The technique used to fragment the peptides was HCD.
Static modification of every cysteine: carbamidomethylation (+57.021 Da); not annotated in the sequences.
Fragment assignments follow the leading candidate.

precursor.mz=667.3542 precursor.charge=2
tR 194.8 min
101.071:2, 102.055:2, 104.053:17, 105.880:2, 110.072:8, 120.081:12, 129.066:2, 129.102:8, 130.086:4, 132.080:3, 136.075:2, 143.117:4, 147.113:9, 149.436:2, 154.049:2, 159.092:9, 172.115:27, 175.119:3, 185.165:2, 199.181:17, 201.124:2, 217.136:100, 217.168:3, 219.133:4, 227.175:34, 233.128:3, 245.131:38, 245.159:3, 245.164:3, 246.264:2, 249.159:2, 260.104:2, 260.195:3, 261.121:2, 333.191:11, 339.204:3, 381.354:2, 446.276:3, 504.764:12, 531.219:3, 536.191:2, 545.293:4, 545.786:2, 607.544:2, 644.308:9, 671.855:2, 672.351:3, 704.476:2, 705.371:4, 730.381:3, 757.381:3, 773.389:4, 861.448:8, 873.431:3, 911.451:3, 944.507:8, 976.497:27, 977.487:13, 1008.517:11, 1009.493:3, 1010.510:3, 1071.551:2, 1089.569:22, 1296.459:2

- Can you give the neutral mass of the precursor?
  Taking the proton mass 1.00728 off the m/z and then multiplying by 2 gives 1332.694 Da.

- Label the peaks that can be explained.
  104.053 immonium M, 129.102 y1-H2O, 130.086 y1-NH3, 147.113 y1, 159.092 immonium W, 199.181 internal IL-CO, 217.136 a2, 227.175 internal IL, 245.131 b2, 260.104 internal VC, 333.191 y2, 446.276 y3, 545.293 y9++, 705.371 y5, 976.497 y8, 1089.569 y9

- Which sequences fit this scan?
  MILN[Deamidated]GVCVIWK - 0.99

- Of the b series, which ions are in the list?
  b2.